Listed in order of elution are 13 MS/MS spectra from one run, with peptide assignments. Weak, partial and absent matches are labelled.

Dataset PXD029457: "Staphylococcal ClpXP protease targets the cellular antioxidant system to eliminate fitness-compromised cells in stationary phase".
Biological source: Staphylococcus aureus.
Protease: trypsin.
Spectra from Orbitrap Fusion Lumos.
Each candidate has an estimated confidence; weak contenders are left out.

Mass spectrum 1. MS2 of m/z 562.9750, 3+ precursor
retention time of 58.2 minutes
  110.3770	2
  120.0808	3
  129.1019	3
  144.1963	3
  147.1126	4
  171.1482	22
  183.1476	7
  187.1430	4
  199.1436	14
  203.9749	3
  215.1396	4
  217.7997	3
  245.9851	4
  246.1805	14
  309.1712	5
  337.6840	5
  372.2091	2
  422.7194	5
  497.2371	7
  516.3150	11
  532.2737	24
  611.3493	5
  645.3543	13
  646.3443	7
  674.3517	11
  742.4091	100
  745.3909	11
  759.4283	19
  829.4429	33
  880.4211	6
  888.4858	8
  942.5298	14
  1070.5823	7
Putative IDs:
* VVITGM[+15.9949]GALSPIGNDVK 99%
Explained peaks:
  110.3770	2 (unassigned)
  120.0808	3 (unassigned)
  129.1019	3 (y1-H2O)
  144.1963	3 (unassigned)
  147.1126	4 (y1)
  171.1482	22 (a2)
  183.1476	7 (unassigned)
  187.1430	4 (internal-IT-CO)
  199.1436	14 (b2)
  203.9749	3 (unassigned)
  215.1396	4 (internal-IT)
  217.7997	3 (unassigned)
  245.9851	4 (unassigned)
  246.1805	14 (y2)
  309.1712	5 (unassigned)
  337.6840	5 (unassigned)
  372.2091	2 (unassigned)
  422.7194	5 (unassigned)
  497.2371	7 (internal-PIGND)
  516.3150	11 (unassigned)
  532.2737	24 (y5)
  611.3493	5 (unassigned)
  645.3543	13 (y6)
  646.3443	7 (unassigned)
  674.3517	11 (b7)
  742.4091	100 (y7)
  745.3909	11 (b8)
  759.4283	19 (unassigned)
  829.4429	33 (y8)
  880.4211	6 (unassigned)
  888.4858	8 (unassigned)
  942.5298	14 (y9)
  1070.5823	7 (y11)

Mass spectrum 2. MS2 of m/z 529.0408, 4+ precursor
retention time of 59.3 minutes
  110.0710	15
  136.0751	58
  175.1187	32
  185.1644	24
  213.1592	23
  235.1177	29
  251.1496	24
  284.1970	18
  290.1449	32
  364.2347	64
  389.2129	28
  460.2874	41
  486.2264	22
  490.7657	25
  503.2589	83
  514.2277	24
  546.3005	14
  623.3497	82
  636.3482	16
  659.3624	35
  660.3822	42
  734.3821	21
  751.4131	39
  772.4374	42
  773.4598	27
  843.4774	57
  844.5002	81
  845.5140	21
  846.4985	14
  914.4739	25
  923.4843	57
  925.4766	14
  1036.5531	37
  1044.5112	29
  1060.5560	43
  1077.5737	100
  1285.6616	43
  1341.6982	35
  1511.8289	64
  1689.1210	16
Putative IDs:
* ILHLTSEEIPHAIGVNVDR 99%
Explained peaks:
  110.0710	15 (H immonium)
  136.0751	58 (unassigned)
  175.1187	32 (y1)
  185.1644	24 (unassigned)
  213.1592	23 (unassigned)
  235.1177	29 (internal-PH)
  251.1496	24 (internal-LH)
  284.1970	18 (unassigned)
  290.1449	32 (y2)
  364.2347	64 (b3)
  389.2129	28 (y3)
  460.2874	41 (unassigned)
  486.2264	22 (y4-NH3)
  490.7657	25 (y9++)
  503.2589	83 (y4)
  514.2277	24 (unassigned)
  546.3005	14 (unassigned)
  623.3497	82 (unassigned)
  636.3482	16 (unassigned)
  659.3624	35 (unassigned)
  660.3822	42 (unassigned)
  734.3821	21 (unassigned)
  751.4131	39 (unassigned)
  772.4374	42 (y7)
  773.4598	27 (unassigned)
  843.4774	57 (y8)
  844.5002	81 (unassigned)
  845.5140	21 (unassigned)
  846.4985	14 (unassigned)
  914.4739	25 (unassigned)
  923.4843	57 (b8)
  925.4766	14 (unassigned)
  1036.5531	37 (b9)
  1044.5112	29 (unassigned)
  1060.5560	43 (y10-NH3)
  1077.5737	100 (y10)
  1285.6616	43 (unassigned)
  1341.6982	35 (b12)
  1511.8289	64 (b14)
  1689.1210	16 (unassigned)

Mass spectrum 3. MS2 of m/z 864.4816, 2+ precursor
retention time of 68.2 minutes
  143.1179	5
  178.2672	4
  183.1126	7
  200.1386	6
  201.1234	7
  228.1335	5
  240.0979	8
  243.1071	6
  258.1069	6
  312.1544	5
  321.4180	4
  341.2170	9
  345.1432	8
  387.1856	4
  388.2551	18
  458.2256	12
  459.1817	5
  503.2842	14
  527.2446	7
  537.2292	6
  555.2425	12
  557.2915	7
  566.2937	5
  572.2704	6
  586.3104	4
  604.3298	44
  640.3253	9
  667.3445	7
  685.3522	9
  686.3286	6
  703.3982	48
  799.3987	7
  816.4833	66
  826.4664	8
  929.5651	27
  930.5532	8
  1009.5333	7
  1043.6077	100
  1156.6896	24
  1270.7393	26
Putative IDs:
* KAQEDVLAGLTEVLNK 60%
* KAQEDLVAGLTEVLNK 30%
Explained peaks, assuming the first:
  143.1179	5 (unassigned)
  178.2672	4 (unassigned)
  183.1126	7 (b2-NH3)
  200.1386	6 (b2)
  201.1234	7 (unassigned)
  228.1335	5 (unassigned)
  240.0979	8 (unassigned)
  243.1071	6 (unassigned)
  258.1069	6 (unassigned)
  312.1544	5 (unassigned)
  321.4180	4 (unassigned)
  341.2170	9 (internal-VLAG)
  345.1432	8 (unassigned)
  387.1856	4 (unassigned)
  388.2551	18 (unassigned)
  458.2256	12 (unassigned)
  459.1817	5 (unassigned)
  503.2842	14 (unassigned)
  527.2446	7 (unassigned)
  537.2292	6 (unassigned)
  555.2425	12 (b5-NH3)
  557.2915	7 (unassigned)
  566.2937	5 (unassigned)
  572.2704	6 (b5)
  586.3104	4 (unassigned)
  604.3298	44 (unassigned)
  640.3253	9 (unassigned)
  667.3445	7 (unassigned)
  685.3522	9 (unassigned)
  686.3286	6 (unassigned)
  703.3982	48 (y6)
  799.3987	7 (unassigned)
  816.4833	66 (y7)
  826.4664	8 (unassigned)
  929.5651	27 (unassigned)
  930.5532	8 (unassigned)
  1009.5333	7 (unassigned)
  1043.6077	100 (unassigned)
  1156.6896	24 (y11)
  1270.7393	26 (unassigned)

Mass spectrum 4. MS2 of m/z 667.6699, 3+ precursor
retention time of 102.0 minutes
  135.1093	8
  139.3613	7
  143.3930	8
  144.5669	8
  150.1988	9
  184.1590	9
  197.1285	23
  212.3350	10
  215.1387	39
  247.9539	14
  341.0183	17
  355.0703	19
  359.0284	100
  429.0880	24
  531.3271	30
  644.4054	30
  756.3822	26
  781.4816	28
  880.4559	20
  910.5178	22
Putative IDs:
* EIETQDFDIEHLATAIR 90%
Explained peaks:
  135.1093	8 (unassigned)
  139.3613	7 (unassigned)
  143.3930	8 (unassigned)
  144.5669	8 (unassigned)
  150.1988	9 (unassigned)
  184.1590	9 (unassigned)
  197.1285	23 (unassigned)
  212.3350	10 (unassigned)
  215.1387	39 (a2)
  247.9539	14 (unassigned)
  341.0183	17 (unassigned)
  355.0703	19 (unassigned)
  359.0284	100 (unassigned)
  429.0880	24 (unassigned)
  531.3271	30 (y5)
  644.4054	30 (y6)
  756.3822	26 (y13-NH3++)
  781.4816	28 (y7)
  880.4559	20 (unassigned)
  910.5178	22 (y8)

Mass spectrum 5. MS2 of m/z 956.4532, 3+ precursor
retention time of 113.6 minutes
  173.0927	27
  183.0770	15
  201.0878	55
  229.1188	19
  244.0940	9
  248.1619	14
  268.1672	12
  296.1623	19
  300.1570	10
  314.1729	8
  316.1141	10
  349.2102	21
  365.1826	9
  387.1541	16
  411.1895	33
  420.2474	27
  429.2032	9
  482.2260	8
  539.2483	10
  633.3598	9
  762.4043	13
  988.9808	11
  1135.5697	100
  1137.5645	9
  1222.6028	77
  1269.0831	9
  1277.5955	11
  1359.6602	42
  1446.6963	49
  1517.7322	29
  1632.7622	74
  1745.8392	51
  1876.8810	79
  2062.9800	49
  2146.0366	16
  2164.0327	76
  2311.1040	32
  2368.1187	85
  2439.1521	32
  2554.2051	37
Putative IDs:
* EAIDAGFTSVMIDASHSPFEENVATTK 99%
Explained peaks:
  173.0927	27 (a2)
  183.0770	15 (b2-H2O)
  201.0878	55 (b2)
  229.1188	19 (internal-ID)
  244.0940	9 (internal-EN)
  248.1619	14 (y2)
  268.1672	12 (unassigned)
  296.1623	19 (b3-H2O)
  300.1570	10 (internal-AID)
  314.1729	8 (b3)
  316.1141	10 (unassigned)
  349.2102	21 (y3)
  365.1826	9 (unassigned)
  387.1541	16 (unassigned)
  411.1895	33 (b4-H2O)
  420.2474	27 (y4)
  429.2032	9 (b4)
  482.2260	8 (b5-H2O)
  539.2483	10 (b6-H2O)
  633.3598	9 (y6)
  762.4043	13 (y7)
  988.9808	11 (unassigned)
  1135.5697	100 (y10)
  1137.5645	9 (unassigned)
  1222.6028	77 (y11)
  1269.0831	9 (y24-NH3++)
  1277.5955	11 (y24++)
  1359.6602	42 (y12)
  1446.6963	49 (y13)
  1517.7322	29 (y14)
  1632.7622	74 (y15)
  1745.8392	51 (y16)
  1876.8810	79 (y17)
  2062.9800	49 (y19)
  2146.0366	16 (y20-H2O)
  2164.0327	76 (y20)
  2311.1040	32 (y21)
  2368.1187	85 (y22)
  2439.1521	32 (y23)
  2554.2051	37 (y24)

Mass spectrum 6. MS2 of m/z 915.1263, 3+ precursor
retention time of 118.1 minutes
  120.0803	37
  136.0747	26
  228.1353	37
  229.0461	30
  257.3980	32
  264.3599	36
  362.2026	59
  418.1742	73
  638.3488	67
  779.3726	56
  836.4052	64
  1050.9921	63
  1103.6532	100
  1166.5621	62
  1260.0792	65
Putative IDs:
* M[+15.9949]AQAIFTGIINSSNLDANDIYLTNK 90%
Explained peaks:
  120.0803	37 (F immonium)
  136.0747	26 (Y immonium)
  228.1353	37 (internal-IN)
  229.0461	30 (unassigned)
  257.3980	32 (unassigned)
  264.3599	36 (unassigned)
  362.2026	59 (y3)
  418.1742	73 (b4)
  638.3488	67 (y5)
  779.3726	56 (b7)
  836.4052	64 (unassigned)
  1050.9921	63 (unassigned)
  1103.6532	100 (unassigned)
  1166.5621	62 (y10)
  1260.0792	65 (unassigned)

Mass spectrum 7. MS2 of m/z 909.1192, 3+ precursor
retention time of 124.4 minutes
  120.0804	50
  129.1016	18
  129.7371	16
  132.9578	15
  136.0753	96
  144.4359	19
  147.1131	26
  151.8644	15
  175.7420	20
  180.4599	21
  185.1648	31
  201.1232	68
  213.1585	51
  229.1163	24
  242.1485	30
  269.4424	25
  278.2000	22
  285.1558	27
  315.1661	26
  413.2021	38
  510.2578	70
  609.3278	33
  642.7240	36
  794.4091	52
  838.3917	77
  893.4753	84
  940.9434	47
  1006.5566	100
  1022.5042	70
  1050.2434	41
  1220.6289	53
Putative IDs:
* IVIQMNTFEDEANDVLVNAVYAEK 90%
Explained peaks:
  120.0804	50 (F immonium)
  129.1016	18 (y1-H2O)
  129.7371	16 (unassigned)
  132.9578	15 (unassigned)
  136.0753	96 (Y immonium)
  144.4359	19 (unassigned)
  147.1131	26 (y1)
  151.8644	15 (unassigned)
  175.7420	20 (unassigned)
  180.4599	21 (unassigned)
  185.1648	31 (a2)
  201.1232	68 (unassigned)
  213.1585	51 (b2)
  229.1163	24 (unassigned)
  242.1485	30 (internal-IQ)
  269.4424	25 (unassigned)
  278.2000	22 (unassigned)
  285.1558	27 (internal-VNA)
  315.1661	26 (unassigned)
  413.2021	38 (unassigned)
  510.2578	70 (y4)
  609.3278	33 (y5)
  642.7240	36 (unassigned)
  794.4091	52 (y7)
  838.3917	77 (unassigned)
  893.4753	84 (y8)
  940.9434	47 (unassigned)
  1006.5566	100 (y9)
  1022.5042	70 (unassigned)
  1050.2434	41 (unassigned)
  1220.6289	53 (unassigned)

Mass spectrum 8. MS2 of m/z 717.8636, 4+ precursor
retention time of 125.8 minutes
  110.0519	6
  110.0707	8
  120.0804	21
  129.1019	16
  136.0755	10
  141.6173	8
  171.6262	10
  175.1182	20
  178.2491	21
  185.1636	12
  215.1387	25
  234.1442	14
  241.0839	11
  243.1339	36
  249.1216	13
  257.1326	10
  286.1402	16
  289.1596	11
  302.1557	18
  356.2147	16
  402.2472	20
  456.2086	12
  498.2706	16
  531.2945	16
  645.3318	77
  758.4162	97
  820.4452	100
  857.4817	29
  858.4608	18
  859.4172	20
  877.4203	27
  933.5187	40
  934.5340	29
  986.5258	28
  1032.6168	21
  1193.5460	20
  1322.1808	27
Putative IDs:
* IGMISEIVHLEETATEEEVLNELNR 90%
Explained peaks:
  110.0519	6 (unassigned)
  110.0707	8 (H immonium)
  120.0804	21 (unassigned)
  129.1019	16 (unassigned)
  136.0755	10 (unassigned)
  141.6173	8 (unassigned)
  171.6262	10 (unassigned)
  175.1182	20 (y1)
  178.2491	21 (unassigned)
  185.1636	12 (unassigned)
  215.1387	25 (unassigned)
  234.1442	14 (unassigned)
  241.0839	11 (unassigned)
  243.1339	36 (unassigned)
  249.1216	13 (unassigned)
  257.1326	10 (unassigned)
  286.1402	16 (unassigned)
  289.1596	11 (y2)
  302.1557	18 (b3)
  356.2147	16 (unassigned)
  402.2472	20 (y3)
  456.2086	12 (unassigned)
  498.2706	16 (unassigned)
  531.2945	16 (y4)
  645.3318	77 (y5)
  758.4162	97 (y6)
  820.4452	100 (unassigned)
  857.4817	29 (y7)
  858.4608	18 (unassigned)
  859.4172	20 (unassigned)
  877.4203	27 (b16++)
  933.5187	40 (unassigned)
  934.5340	29 (unassigned)
  986.5258	28 (y8)
  1032.6168	21 (unassigned)
  1193.5460	20 (unassigned)
  1322.1808	27 (unassigned)

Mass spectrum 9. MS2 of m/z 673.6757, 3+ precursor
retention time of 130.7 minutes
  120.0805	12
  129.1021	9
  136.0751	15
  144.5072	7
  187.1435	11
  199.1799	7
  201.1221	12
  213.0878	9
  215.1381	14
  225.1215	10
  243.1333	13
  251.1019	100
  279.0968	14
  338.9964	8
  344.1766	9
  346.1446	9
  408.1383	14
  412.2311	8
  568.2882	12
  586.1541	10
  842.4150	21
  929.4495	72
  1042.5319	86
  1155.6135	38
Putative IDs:
* DYELETIILSMLGEHQK 90%
Explained peaks:
  120.0805	12 (unassigned)
  129.1021	9 (y1-H2O)
  136.0751	15 (Y immonium)
  144.5072	7 (unassigned)
  187.1435	11 (internal-TI-CO)
  199.1799	7 (unassigned)
  201.1221	12 (internal-LS)
  213.0878	9 (unassigned)
  215.1381	14 (internal-TI)
  225.1215	10 (internal-EL-H2O)
  243.1333	13 (internal-EL)
  251.1019	100 (a2)
  279.0968	14 (b2)
  338.9964	8 (unassigned)
  344.1766	9 (unassigned)
  346.1446	9 (unassigned)
  408.1383	14 (b3)
  412.2311	8 (y3)
  568.2882	12 (unassigned)
  586.1541	10 (unassigned)
  842.4150	21 (y7)
  929.4495	72 (y8)
  1042.5319	86 (y9)
  1155.6135	38 (y10)

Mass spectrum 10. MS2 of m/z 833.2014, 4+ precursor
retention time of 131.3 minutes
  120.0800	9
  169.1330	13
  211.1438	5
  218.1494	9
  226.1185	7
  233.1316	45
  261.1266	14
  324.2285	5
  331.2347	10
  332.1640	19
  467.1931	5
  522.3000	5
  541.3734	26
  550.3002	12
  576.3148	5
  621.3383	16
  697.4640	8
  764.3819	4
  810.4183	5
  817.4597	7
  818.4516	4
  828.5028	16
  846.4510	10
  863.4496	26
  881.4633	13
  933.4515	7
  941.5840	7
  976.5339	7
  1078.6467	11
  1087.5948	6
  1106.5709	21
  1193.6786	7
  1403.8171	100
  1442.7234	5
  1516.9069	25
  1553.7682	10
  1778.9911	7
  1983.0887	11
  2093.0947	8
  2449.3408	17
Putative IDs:
* M[+15.9949]IALDLHAPQIQGFFDIPIDHLMGVPILAK 99%
Explained peaks:
  120.0800	9 (F immonium)
  169.1330	13 (unassigned)
  211.1438	5 (internal-IP)
  218.1494	9 (y2)
  226.1185	7 (internal-PQ)
  233.1316	45 (a2)
  261.1266	14 (b2)
  324.2285	5 (internal-IPI)
  331.2347	10 (y3)
  332.1640	19 (b3)
  467.1931	5 (internal-GFFD)
  522.3000	5 (unassigned)
  541.3734	26 (y5)
  550.3002	12 (unassigned)
  576.3148	5 (internal-PIDHL)
  621.3383	16 (unassigned)
  697.4640	8 (y7)
  764.3819	4 (unassigned)
  810.4183	5 (b7)
  817.4597	7 (b8-CH4SO)
  818.4516	4 (unassigned)
  828.5028	16 (y8)
  846.4510	10 (unassigned)
  863.4496	26 (b8-H2O)
  881.4633	13 (b8)
  933.4515	7 (unassigned)
  941.5840	7 (y9)
  976.5339	7 (unassigned)
  1078.6467	11 (y10)
  1087.5948	6 (unassigned)
  1106.5709	21 (b10)
  1193.6786	7 (y11)
  1403.8171	100 (y13)
  1442.7234	5 (unassigned)
  1516.9069	25 (y14)
  1553.7682	10 (unassigned)
  1778.9911	7 (y16)
  1983.0887	11 (y18)
  2093.0947	8 (unassigned)
  2449.3408	17 (y22)

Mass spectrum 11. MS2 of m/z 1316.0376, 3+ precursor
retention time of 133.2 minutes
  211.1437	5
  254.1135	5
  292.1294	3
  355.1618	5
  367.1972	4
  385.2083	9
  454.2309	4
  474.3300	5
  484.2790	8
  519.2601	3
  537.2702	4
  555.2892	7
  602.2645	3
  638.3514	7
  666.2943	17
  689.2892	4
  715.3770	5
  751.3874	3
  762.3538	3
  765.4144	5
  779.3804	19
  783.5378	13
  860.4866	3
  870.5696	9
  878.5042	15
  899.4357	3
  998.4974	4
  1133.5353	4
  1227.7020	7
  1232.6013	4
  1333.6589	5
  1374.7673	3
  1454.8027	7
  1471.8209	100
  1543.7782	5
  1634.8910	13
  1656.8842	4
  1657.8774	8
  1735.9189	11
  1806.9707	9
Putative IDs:
* NIYQM[+15.9949]IPQEVTPLIPSSLVATYPFNNESPIVTLIK 99%
Explained peaks:
  211.1437	5 (internal-IP)
  254.1135	5 (unassigned)
  292.1294	3 (internal-YQ)
  355.1618	5 (internal-PQE)
  367.1972	4 (unassigned)
  385.2083	9 (internal-IPSS)
  454.2309	4 (internal-PQEV)
  474.3300	5 (y4)
  484.2790	8 (internal-PSSLV)
  519.2601	3 (b4)
  537.2702	4 (unassigned)
  555.2892	7 (unassigned)
  602.2645	3 (unassigned)
  638.3514	7 (unassigned)
  666.2943	17 (b5)
  689.2892	4 (internal-PFNNES)
  715.3770	5 (b6-CH4SO)
  751.3874	3 (a6)
  762.3538	3 (b6-NH3)
  765.4144	5 (unassigned)
  779.3804	19 (b6)
  783.5378	13 (y7)
  860.4866	3 (unassigned)
  870.5696	9 (y8)
  878.5042	15 (unassigned)
  899.4357	3 (unassigned)
  998.4974	4 (unassigned)
  1133.5353	4 (b9)
  1227.7020	7 (y11)
  1232.6013	4 (b10)
  1333.6589	5 (b11)
  1374.7673	3 (y12)
  1454.8027	7 (y13-NH3)
  1471.8209	100 (y13)
  1543.7782	5 (b13)
  1634.8910	13 (y14)
  1656.8842	4 (b14)
  1657.8774	8 (b14 13C)
  1735.9189	11 (y15)
  1806.9707	9 (y16)

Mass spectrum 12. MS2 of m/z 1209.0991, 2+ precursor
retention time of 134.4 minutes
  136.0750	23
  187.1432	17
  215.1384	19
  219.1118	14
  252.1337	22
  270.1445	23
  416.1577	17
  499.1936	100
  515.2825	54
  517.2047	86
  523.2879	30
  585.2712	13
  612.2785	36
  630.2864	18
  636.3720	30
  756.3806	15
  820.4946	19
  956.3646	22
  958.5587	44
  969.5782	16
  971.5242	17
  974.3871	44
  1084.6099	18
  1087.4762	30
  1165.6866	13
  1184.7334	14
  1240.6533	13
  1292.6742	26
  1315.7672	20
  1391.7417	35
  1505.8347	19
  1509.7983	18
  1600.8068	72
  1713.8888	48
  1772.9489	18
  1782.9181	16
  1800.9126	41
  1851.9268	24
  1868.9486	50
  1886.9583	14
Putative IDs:
* AFYSNSNEIVEDLDAIINYVK 90%
Explained peaks:
  136.0750	23 (Y immonium)
  187.1432	17 (unassigned)
  215.1384	19 (unassigned)
  219.1118	14 (b2)
  252.1337	22 (unassigned)
  270.1445	23 (unassigned)
  416.1577	17 (unassigned)
  499.1936	100 (unassigned)
  515.2825	54 (unassigned)
  517.2047	86 (unassigned)
  523.2879	30 (y4)
  585.2712	13 (unassigned)
  612.2785	36 (unassigned)
  630.2864	18 (unassigned)
  636.3720	30 (y5)
  756.3806	15 (unassigned)
  820.4946	19 (y7)
  956.3646	22 (unassigned)
  958.5587	44 (unassigned)
  969.5782	16 (unassigned)
  971.5242	17 (unassigned)
  974.3871	44 (unassigned)
  1084.6099	18 (unassigned)
  1087.4762	30 (unassigned)
  1165.6866	13 (unassigned)
  1184.7334	14 (unassigned)
  1240.6533	13 (unassigned)
  1292.6742	26 (y11)
  1315.7672	20 (unassigned)
  1391.7417	35 (y12)
  1505.8347	19 (unassigned)
  1509.7983	18 (unassigned)
  1600.8068	72 (unassigned)
  1713.8888	48 (unassigned)
  1772.9489	18 (unassigned)
  1782.9181	16 (unassigned)
  1800.9126	41 (unassigned)
  1851.9268	24 (unassigned)
  1868.9486	50 (unassigned)
  1886.9583	14 (unassigned)

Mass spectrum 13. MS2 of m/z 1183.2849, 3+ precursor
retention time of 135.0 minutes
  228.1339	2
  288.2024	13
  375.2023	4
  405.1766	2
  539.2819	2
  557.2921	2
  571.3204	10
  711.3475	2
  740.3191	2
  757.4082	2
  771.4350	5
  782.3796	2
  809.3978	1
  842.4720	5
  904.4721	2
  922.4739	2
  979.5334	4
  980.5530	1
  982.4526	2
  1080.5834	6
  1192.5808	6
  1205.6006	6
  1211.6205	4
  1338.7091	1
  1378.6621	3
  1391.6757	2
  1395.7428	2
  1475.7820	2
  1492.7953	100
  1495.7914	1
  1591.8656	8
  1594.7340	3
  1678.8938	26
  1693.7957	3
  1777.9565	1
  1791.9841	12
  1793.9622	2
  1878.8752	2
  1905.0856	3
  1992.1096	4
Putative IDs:
* ATSYYTLAESLGAVESLISVPALMTHASIPADIR 90%
Explained peaks:
  228.1339	2 (unassigned)
  288.2024	13 (y2)
  375.2023	4 (unassigned)
  405.1766	2 (b4-H2O)
  539.2819	2 (unassigned)
  557.2921	2 (unassigned)
  571.3204	10 (y5)
  711.3475	2 (unassigned)
  740.3191	2 (unassigned)
  757.4082	2 (unassigned)
  771.4350	5 (y7)
  782.3796	2 (b7-H2O)
  809.3978	1 (unassigned)
  842.4720	5 (y8)
  904.4721	2 (unassigned)
  922.4739	2 (unassigned)
  979.5334	4 (y9)
  980.5530	1 (unassigned)
  982.4526	2 (b9-H2O)
  1080.5834	6 (y10)
  1192.5808	6 (unassigned)
  1205.6006	6 (unassigned)
  1211.6205	4 (y11)
  1338.7091	1 (unassigned)
  1378.6621	3 (unassigned)
  1391.6757	2 (unassigned)
  1395.7428	2 (y13)
  1475.7820	2 (y14-NH3)
  1492.7953	100 (y14)
  1495.7914	1 (unassigned)
  1591.8656	8 (y15)
  1594.7340	3 (unassigned)
  1678.8938	26 (y16)
  1693.7957	3 (unassigned)
  1777.9565	1 (unassigned)
  1791.9841	12 (y17)
  1793.9622	2 (unassigned)
  1878.8752	2 (unassigned)
  1905.0856	3 (y18)
  1992.1096	4 (y19)
Likely also present: LNFLWVTDWPLLEYDEDAK (2+, m/z 1184.08): b2 228.1339, b3 375.2023, y10 1192.5808, y11 1378.6621, y13 1594.7340, y14 1693.7957